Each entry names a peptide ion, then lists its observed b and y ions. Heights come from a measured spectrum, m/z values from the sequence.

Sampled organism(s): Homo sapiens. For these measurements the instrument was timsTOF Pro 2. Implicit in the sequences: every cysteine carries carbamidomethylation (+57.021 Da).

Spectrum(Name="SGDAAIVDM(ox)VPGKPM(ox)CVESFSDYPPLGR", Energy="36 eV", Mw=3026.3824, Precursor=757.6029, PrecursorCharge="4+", msms=[(270.169,100,"y5^2"),(221.642,90,"y4^2"),(539.330,82,"y5"),(1163.505,66,"b22^2"),(345.224,60,"y3"),(614.314,54,"b7"),(975.445,54,"b10"),(702.393,52,"y6"),(817.420,51,"y7"),(945.426,50,"b18^2"),(1026.979,50,"y18^2"),(904.452,50,"y8"),(442.277,47,"y4"),(402.162,47,"b5"),(1257.614,27,"b13"),(515.246,5,"b6")])

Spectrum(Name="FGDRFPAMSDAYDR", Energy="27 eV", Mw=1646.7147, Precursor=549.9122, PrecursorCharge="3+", msms=[(639.273,100,"y5"),(791.383,87,"b7"),(524.246,56,"y4"),(857.346,53,"y7"),(461.716,51,"b8^2"),(726.305,51,"y6"),(396.195,45,"b7^2"),(513.221,41,"y9^2"),(928.383,37,"y8"),(453.209,31,"y3"),(722.320,30,"y12^2"),(750.830,24,"y13^2"),(1009.456,23,"b9"),(1025.436,20,"y9"),(922.424,20,"b8"),(623.294,19,"b5"),(360.677,16,"b6^2"),(505.232,10,"b9^2"),(562.745,6,"b10^2")])

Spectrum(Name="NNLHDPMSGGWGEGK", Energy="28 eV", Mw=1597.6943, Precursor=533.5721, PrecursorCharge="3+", msms=[(777.353,100,"y8"),(479.236,87,"b4"),(390.198,77,"y4"),(685.812,76,"y13^2"),(594.263,66,"b5"),(633.299,59,"y6"),(691.316,49,"b6"),(333.177,48,"y3"),(690.321,45,"y7"),(1023.431,39,"b10"),(576.278,39,"y5"),(822.356,22,"b7")])

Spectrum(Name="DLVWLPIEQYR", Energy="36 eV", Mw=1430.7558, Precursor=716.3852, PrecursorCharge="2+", msms=[(229.118,100,"b2"),(514.266,90,"b4"),(708.367,77,"y5"),(328.187,76,"b3"),(805.420,73,"y6"),(918.504,66,"y7"),(627.350,59,"b5"),(1203.652,57,"y9")])

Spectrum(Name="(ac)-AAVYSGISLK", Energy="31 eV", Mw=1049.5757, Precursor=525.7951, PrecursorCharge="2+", msms=[(604.366,100,"y6"),(767.430,78,"y7"),(460.313,47,"y4"),(937.535,23,"y9"),(866.498,9,"y8")])

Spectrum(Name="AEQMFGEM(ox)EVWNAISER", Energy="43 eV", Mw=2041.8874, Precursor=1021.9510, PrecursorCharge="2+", msms=[(391.194,100,"y3"),(329.146,47,"b3"),(1168.465,46,"b10"),(689.358,34,"y6"),(875.437,29,"y7"),(664.276,29,"b6"),(1354.544,27,"b11"),(575.315,25,"y5"),(460.186,24,"b4"),(607.254,24,"b5"),(1103.548,22,"y9"),(793.319,20,"b7"),(1250.583,12,"y10"),(1069.396,3,"b9")])

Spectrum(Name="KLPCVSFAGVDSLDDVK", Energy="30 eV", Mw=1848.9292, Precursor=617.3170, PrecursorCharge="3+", msms=[(343.189,100,"b6^2"),(802.885,94,"b15^2"),(676.341,91,"y13^2"),(416.723,87,"b7^2"),(509.756,86,"y10^2"),(445.727,78,"y8^2"),(452.241,69,"b8^2"),(960.497,69,"b9"),(685.370,66,"b6"),(476.235,59,"y4"),(1165.573,58,"y11"),(676.351,57,"y6"),(791.378,57,"y7"),(903.476,56,"b8"),(631.316,56,"b12^2"),(890.447,56,"y8"),(832.439,54,"b7"),(598.338,46,"b5"),(947.468,42,"y9"),(1018.505,39,"y10"),(589.319,34,"y5"),(246.181,31,"y2")])

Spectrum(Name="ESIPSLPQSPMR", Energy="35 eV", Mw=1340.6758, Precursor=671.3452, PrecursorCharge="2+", msms=[(217.082,100,"b2"),(1012.524,88,"y9"),(915.472,87,"y8"),(490.244,65,"y4"),(403.212,57,"y3"),(330.166,51,"b3"),(427.219,50,"b4"),(828.440,41,"y7"),(618.303,38,"y5"),(715.356,34,"y6")])

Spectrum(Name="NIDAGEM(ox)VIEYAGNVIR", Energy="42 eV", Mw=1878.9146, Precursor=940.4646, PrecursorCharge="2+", msms=[(629.373,100,"y6"),(558.336,97,"y5"),(846.366,90,"b8"),(921.479,67,"y8"),(1034.563,65,"y9"),(959.450,59,"b9"),(792.436,50,"y7"),(747.298,47,"b7"),(1322.593,29,"b12")])